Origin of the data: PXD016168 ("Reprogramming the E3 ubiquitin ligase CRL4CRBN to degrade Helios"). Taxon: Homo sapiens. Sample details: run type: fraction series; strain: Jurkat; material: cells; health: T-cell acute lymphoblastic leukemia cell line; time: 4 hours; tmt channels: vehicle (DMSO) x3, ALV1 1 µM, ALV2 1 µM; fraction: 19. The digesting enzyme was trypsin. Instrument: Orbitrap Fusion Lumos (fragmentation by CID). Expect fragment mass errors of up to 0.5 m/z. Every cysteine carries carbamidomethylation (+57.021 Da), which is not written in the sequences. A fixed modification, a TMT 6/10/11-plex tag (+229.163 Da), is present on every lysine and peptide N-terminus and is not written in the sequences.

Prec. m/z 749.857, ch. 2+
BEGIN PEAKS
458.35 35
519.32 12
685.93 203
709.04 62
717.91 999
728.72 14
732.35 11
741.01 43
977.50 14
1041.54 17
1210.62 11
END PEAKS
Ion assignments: 519.32 (y4), 458.35 (b2 +LD), 1210.62 (b8), 741.01 (precursor-H2O²⁺)
Best hit: LDVM(ox)M(ox)ETENR (prob. 90%)
PTMs: oxidation on M4 and oxidation on M5; Molecular formula: C57[13C]4H104N15[15N]O23S2; Protein: Lysosomal alpha-glucosidase (GAA, P10253); Organism: Homo sapiens; Observed mass: 1497.699 Da; Stretches of unproven order: L1-D2, V3-E6, T7-E8, N9-R10